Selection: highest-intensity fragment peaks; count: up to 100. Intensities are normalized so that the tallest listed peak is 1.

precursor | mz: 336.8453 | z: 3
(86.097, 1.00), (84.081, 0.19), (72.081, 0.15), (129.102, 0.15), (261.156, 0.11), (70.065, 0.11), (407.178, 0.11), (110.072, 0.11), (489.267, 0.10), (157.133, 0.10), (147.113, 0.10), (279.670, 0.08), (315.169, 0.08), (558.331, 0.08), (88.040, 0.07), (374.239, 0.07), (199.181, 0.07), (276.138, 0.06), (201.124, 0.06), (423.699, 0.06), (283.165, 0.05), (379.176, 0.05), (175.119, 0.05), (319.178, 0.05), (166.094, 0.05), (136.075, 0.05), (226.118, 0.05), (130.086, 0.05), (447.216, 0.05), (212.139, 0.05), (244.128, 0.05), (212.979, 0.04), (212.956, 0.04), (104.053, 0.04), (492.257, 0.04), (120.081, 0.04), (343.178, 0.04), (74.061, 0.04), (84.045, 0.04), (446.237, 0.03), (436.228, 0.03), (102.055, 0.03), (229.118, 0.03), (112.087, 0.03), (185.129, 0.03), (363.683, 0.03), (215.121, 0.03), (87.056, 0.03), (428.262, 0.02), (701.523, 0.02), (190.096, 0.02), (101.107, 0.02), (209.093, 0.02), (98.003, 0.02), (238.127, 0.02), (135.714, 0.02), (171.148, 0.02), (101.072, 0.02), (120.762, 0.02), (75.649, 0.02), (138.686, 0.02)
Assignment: KM[+15.9949]MLDLNK (90%); KMM[+15.9949]LDLNK (5%)
Localization is not certain.
Cleavages seen: 6 of 7; Protein's organism: Bos taurus; Order taken from the database: K1-M2
Marked peaks for the leading candidate: [(74.061, "y1^2+"), (84.081, "immonium K-NH3"), (86.097, "immonium L/I"), (87.056, "immonium N"), (88.040, "immonium D"), (101.107, "a1"), (104.053, "immonium M"), (129.102, "y1-H2O"), (130.086, "y1-NH3"), (147.113, "y1"), (201.124, "internal LD-CO"), (212.139, "b2-CH4SO"), (229.118, "internal LD"), (244.128, "y2-NH3"), (261.156, "y2"), (276.138, "b2"), (343.178, "b3-CH4SO"), (374.239, "y3"), (407.178, "b3"), (489.267, "y4")]

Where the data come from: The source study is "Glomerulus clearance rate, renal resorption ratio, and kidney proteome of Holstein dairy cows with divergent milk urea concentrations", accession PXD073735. The sample derives from Bos taurus. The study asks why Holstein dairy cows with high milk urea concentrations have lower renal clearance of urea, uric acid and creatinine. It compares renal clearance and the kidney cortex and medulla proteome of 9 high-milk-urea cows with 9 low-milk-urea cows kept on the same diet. Sample details: strain: German Holstein; material: kidney cortex and medulla; medium: total mixed ration, 15% crude protein. Digestion of the proteins employed trypsin. Instrument used: Q Exactive HF.